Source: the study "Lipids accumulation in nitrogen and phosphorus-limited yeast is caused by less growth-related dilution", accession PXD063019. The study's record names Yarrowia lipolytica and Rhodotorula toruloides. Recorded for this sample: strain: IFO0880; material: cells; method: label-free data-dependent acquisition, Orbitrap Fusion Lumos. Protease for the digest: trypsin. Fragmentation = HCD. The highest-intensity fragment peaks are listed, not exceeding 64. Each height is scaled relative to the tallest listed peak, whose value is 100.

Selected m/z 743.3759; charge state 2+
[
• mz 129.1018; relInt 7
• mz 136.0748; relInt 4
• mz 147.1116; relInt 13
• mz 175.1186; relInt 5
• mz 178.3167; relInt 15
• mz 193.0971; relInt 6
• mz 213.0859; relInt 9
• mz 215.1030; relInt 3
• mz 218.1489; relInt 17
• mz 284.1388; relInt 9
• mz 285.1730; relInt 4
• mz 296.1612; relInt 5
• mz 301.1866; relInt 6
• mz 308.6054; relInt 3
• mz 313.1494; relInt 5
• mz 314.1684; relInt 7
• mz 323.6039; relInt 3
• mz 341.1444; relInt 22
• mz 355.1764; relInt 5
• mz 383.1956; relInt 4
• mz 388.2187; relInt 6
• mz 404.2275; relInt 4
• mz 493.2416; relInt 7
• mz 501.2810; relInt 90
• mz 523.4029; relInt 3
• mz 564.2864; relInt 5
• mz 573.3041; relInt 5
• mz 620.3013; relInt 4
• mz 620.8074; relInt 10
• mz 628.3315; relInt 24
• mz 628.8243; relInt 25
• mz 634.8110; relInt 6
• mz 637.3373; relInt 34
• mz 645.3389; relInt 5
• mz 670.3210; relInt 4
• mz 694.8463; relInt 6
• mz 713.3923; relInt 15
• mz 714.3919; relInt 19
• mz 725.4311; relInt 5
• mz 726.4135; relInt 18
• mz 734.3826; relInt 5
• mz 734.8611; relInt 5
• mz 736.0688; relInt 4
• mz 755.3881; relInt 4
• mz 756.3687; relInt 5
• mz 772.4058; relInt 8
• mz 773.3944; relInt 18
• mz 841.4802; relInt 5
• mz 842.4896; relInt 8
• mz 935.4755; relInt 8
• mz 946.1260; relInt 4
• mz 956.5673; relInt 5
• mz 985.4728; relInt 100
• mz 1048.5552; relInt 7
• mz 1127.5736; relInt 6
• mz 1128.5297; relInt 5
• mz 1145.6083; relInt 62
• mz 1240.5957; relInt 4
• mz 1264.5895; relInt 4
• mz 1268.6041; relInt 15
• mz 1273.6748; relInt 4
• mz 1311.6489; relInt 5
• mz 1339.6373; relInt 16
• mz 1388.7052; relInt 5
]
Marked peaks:
147.1116  y1 +K
218.1489  y2 +A
404.2275  y3 +W
501.2810  y4 +P
772.4058  y6 +RD
935.4755  y7 +Y
1048.5552  y8 +L
1145.6083  y9 +P
573.3041  y9(2+)
1273.6748  y10 +Q
637.3373  y10(2+)
1388.7052  y11 +D
694.8463  y11(2+)
213.0859  b2 +PD
341.1444  b3 +Q
985.4728  b8
493.2416  b8(2+)
1268.6041  b10 +PW
634.8110  b10(2+)
1339.6373  b11 +A
670.3210  b11(2+)
129.1018  y1-H2O
755.3881  y6-NH3
628.3315  y10-H2O(2+)
628.8243  y10-NH3(2+)
313.1494  a3
1311.6489  a11
734.3826  precursor-H2O(2+)
734.8611  precursor-NH3(2+)
284.1388  int. PW
355.1764  int. PWA
645.3389  int. PLYRD
136.0748  imm Y
Ranked matches:
#1 PDQPLYRDPWAK (0.99)
Modified residues: none | Formula: C69H100N18O19 | Calculated monoisotopic mass: 1484.7412 Da | Share of listed intensity explained: 72% | Bond coverage: 10 of 11 | Residues the ladder does not order: R7-D8